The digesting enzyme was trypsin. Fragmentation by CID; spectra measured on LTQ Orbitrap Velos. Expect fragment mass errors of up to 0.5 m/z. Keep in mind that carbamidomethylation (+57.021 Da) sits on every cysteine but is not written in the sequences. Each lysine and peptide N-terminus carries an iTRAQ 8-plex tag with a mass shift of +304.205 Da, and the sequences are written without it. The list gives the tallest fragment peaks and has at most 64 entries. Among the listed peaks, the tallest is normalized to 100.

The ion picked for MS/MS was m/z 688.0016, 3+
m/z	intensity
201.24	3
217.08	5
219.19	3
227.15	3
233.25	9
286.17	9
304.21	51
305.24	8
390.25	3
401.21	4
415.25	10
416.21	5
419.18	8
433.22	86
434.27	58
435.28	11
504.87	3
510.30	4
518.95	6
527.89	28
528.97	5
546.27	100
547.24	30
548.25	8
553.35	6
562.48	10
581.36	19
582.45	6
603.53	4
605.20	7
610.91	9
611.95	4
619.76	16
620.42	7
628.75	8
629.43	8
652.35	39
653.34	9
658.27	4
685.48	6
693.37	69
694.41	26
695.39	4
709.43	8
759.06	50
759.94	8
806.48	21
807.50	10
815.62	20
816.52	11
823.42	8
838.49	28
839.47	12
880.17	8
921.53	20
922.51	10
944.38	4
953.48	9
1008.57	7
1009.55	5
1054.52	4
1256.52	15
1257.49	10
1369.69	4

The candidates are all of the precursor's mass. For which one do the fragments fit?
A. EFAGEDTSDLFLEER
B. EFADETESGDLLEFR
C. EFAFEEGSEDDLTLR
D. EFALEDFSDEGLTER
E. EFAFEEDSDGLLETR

Selected: A, EFAGEDTSDLFLEER.

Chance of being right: 99%
Peak annotations: {"y_2": 304.21, "y_3": 433.22, "y_3(2+)": 217.08, "y_4": 546.27, "y_5": 693.37, "y_6": 806.48, "y_7": 921.53, "y_8": 1008.57, "y_8(2+)": 504.87, "b_2": 581.36, "b_3": 652.35, "b_4": 709.43, "b_5": 838.49, "b_6": 953.48, "b_7": 1054.52, "b_7(2+)": 527.89, "b_9": 1256.52, "b_9(2+)": 628.75, "b_10": 1369.69, "b_10(2+)": 685.48, "b_11(2+)": 759.06, "b_12(2+)": 815.62, "b_13(2+)": 880.17, "b_14(2+)": 944.38, "y_2-18": 286.17, "y_3-18": 415.25, "b_7-18(2+)": 518.95, "b_8-18(2+)": 562.48, "b_9-18(2+)": 619.76, "a_2": 553.35, "y_4 isotope": 547.24, "b_2 isotope": 582.45, "b_3 isotope": 653.34, "y_5 isotope": 694.41, "y_6 isotope": 807.50, "b_5 isotope": 839.47, "y_7 isotope": 922.51, "y_8 isotope": 1009.55, "b_9 isotope": 1257.49}